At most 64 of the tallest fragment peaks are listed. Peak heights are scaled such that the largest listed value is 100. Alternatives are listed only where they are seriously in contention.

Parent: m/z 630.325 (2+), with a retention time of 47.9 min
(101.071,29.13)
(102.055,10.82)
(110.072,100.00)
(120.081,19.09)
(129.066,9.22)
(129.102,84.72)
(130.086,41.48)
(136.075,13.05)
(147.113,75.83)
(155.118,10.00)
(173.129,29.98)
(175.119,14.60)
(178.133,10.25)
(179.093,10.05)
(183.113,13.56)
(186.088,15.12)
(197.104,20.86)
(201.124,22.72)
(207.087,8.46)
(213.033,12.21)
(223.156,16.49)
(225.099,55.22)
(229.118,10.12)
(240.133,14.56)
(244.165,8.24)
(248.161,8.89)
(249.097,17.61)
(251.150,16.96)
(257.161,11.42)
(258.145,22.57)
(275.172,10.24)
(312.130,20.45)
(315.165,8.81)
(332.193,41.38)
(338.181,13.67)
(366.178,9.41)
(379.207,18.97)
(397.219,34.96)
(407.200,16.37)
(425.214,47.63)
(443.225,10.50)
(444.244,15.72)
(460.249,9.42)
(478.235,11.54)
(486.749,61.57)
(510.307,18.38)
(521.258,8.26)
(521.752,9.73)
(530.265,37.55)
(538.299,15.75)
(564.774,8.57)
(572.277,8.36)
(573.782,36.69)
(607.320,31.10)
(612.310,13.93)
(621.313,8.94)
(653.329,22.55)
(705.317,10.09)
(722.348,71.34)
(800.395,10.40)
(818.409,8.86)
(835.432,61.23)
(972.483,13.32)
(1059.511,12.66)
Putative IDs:
1. LSSHIDFQGQK, 0.99
Share of listed intensity explained: 86% | Cleavages seen: 10 of 10 | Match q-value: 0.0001 | Order not shown by the fragments: none
Fragment matches: immonium Q (101.071), immonium H (110.072), immonium F (120.081), y_1-H2O+ (129.102), y_1-NH3+ (130.086), y_1+ (147.113), a_2+ (173.129), b_2-H2O+ (183.113), internal QG (186.088), internal SH-CO (197.104), b_2+ (201.124), internal SH-H2O (207.087), internal HI-CO (223.156), internal SH (225.099), internal ID (229.118), internal HI (251.150), y_2-H2O+ (257.161), y_2-NH3+ (258.145), y_2+ (275.172), internal SSH (312.130), y_3-NH3+ (315.165), y_3+ (332.193), internal SHI (338.181), internal HID (366.178), a_4+ (397.219), b_4-H2O+ (407.200), b_4+ (425.214), y_4-NH3+ (443.225), y_4+ (460.249), y_8-NH3++ (478.235), y_8++ (486.749), a_5+ (510.307), y_9-H2O++ (521.258), y_9-NH3++ (521.752), y_9++ (530.265), b_5+ (538.299), y_10-H2O++ (564.774), y_10++ (573.782), y_5+ (607.320), prec-H2O++ (621.313), b_6+ (653.329), y_6-NH3+ (705.317), y_6+ (722.348), b_7+ (800.395), y_7-NH3+ (818.409), y_7+ (835.432), y_8+ (972.483)

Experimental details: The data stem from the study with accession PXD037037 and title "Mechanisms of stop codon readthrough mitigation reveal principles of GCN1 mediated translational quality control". Organisms in this study: Caenorhabditis elegans and Homo sapiens. The peptides result from digestion with trypsin. Instrument: Q Exactive HF; fragmentation: HCD.